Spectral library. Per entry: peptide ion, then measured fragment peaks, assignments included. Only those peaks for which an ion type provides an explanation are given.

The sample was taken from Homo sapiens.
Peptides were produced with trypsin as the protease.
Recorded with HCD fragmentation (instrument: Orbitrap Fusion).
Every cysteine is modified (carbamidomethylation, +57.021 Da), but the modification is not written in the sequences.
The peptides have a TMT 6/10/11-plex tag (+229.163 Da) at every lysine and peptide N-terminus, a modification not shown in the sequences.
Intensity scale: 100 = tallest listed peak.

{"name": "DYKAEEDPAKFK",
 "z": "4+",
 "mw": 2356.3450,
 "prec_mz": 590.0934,
 "ions": {"230.170": [15, "intact tag"], "345.197": [6, "b1"], "376.275": [8, "y1"], "523.344": [5, "y2"], "524.850": [98, "y5(2+)"], "533.302": [6, "b5(2+)"], "585.595": [3, "parent-H2O(4+)"], "585.847": [3, "parent-H2O(4+) M+1"], "597.826": [4, "b6(2+)"], "655.338": [100, "b7(2+)"], "671.726": [8, "y11(3+)"], "746.923": [3, "y9(2+)"]}}
ID confidence: 99%

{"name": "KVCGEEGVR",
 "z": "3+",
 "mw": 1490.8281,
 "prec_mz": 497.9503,
 "ions": {"158.092": [15, "y1-NH3"], "175.119": [57, "y1"], "230.170": [47, "intact tag"], "294.217": [18, "b1(2+)"], "331.209": [30, "y3"], "423.768": [12, "b3(2+)"], "460.250": [14, "y4"], "491.947": [15, "parent-H2O(3+)"], "492.280": [17, "parent-H2O(3+) M+1"], "516.799": [41, "b5(2+)"], "581.320": [44, "b6(2+)"], "609.832": [100, "b7(2+)"], "646.316": [13, "y6"], "659.365": [34, "b8(2+)"], "806.347": [18, "y7"], "905.414": [16, "y8"]}}
ID confidence: 99%

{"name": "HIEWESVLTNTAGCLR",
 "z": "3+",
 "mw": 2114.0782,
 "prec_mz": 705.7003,
 "ions": {"110.071": [33, "immonium H"], "159.092": [27, "immonium W"], "230.170": [47, "intact tag"], "367.229": [22, "b1"], "462.743": [30, "b5(2+)"], "480.314": [25, "b2"], "497.254": [100, "b6-H2O(2+)"], "505.255": [30, "y4"], "506.259": [56, "b6(2+)"], "576.293": [41, "y5"], "609.357": [82, "b3"], "677.341": [29, "y6"], "791.383": [63, "y7"], "892.432": [99, "y8"], "924.478": [29, "b5"], "993.505": [40, "b6-H2O"], "1005.514": [60, "y9"], "1011.512": [39, "b6"], "1110.580": [26, "b7"]}}
ID confidence: 99%